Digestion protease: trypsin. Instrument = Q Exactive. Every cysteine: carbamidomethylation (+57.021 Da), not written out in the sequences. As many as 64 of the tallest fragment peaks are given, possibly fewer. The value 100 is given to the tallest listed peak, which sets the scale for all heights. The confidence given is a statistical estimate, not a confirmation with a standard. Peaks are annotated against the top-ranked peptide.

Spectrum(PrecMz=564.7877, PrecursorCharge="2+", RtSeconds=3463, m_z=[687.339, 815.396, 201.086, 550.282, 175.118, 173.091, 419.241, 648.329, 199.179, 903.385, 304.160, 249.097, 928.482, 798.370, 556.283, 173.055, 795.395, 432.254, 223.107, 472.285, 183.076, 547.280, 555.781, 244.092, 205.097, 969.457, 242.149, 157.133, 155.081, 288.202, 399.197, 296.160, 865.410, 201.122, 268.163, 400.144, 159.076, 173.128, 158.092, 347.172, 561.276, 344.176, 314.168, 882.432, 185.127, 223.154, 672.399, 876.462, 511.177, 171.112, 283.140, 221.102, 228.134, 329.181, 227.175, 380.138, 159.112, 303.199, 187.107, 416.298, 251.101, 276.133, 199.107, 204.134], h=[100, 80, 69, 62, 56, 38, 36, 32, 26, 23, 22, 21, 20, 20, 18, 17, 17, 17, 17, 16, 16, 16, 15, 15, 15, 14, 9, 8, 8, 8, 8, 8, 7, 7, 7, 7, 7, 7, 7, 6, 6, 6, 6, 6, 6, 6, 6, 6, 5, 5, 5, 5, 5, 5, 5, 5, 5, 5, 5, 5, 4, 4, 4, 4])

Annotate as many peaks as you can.
y1 175.12 | y2 288.20 | y3 419.24 | y4 550.28 | y5 687.34 | y5^2 344.18 | y6 815.40 | y7 928.48 | b2 201.09 | b3 314.17 | y1-NH3 158.09 | y6-NH3 798.37 | b2-H2O 183.08 | b3-H2O 296.16 | b5-H2O 561.28 | a2 173.09 | precursor-H2O^2 555.78 | AI-CO internal 157.13 | AI internal 185.13 | IQ internal 242.15 | HMM internal 400.14 | precursor-H2O^2 isotope 556.28

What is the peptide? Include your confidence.
EAIQHMMIR
Certainty: 99%

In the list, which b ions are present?
b2 and b3.

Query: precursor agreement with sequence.
The calculated m/z equals 564.7863; accordingly, the error equals +2.5 ppm.

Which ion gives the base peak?
m/z 687.339 is due to y5, that is, the last 5 residues (HMMIR), charge 1+.

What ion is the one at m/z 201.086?
At m/z 201.086: b2, corresponding to the first 2 residues (EA), charge 1+.